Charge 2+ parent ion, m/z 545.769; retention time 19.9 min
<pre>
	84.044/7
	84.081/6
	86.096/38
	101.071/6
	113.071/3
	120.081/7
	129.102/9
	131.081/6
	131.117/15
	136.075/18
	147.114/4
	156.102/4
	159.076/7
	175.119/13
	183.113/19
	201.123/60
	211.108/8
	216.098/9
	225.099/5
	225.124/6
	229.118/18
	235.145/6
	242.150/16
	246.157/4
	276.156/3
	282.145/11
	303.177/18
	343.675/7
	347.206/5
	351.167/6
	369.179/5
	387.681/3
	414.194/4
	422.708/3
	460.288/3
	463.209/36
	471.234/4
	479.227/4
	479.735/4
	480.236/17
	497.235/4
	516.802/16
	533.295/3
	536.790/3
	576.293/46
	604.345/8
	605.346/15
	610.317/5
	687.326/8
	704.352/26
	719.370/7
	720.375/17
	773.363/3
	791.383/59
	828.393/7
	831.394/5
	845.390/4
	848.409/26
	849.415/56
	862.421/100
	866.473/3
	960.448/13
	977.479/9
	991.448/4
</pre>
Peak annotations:
mz,ion
84.044,immonium E-H2O
86.096,immonium L/I
101.071,immonium Q
131.081,internal AS-CO
159.076,internal AS
175.119,y(1)
201.123,a(2)
211.108,b(2)-H2O
216.098,internal SQ
229.118,b(2)
246.157,y(2)
282.145,b(3)-H2O
303.177,y(3)
369.179,b(4)-H2O
387.681,y(7)-NH3(2+)
422.708,y(8)-H2O(2+)
463.209,y(4)
497.235,b(5)-H2O
576.293,y(5)
610.317,b(6)-H2O
687.326,y(6)-NH3
704.352,y(6)
791.383,y(7)
845.390,b(8)
862.421,y(8)
Peptide candidates:
- EVASQLC[Carbamidomethyl]GAR (0.99)
PTMs: carbamidomethylation on C7; Monoisotopic mass: 1089.5237 Da; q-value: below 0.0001; Protein match: RanBP2-type domain-containing protein (TGME49_238510, A0A125YMD4); Position in protein: 558-567; Observed mass: 1089.523 Da; Order taken from the database: E1-V2
Likely interfering peptide: IQEDGSLTAR [z=2] - b(2) 242.150, y(3) 347.206, y(4) 460.288, y(6) 604.345, y(7) 719.370, y(8) 848.409

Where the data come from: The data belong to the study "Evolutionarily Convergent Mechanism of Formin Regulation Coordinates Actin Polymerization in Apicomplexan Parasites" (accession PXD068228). Source organism: Toxoplasma gondii ME49. Recorded for this sample: strain: ME49; extract: in-gel tryptic digest. The digesting enzyme was trypsin. Source instrument: Orbitrap Eclipse.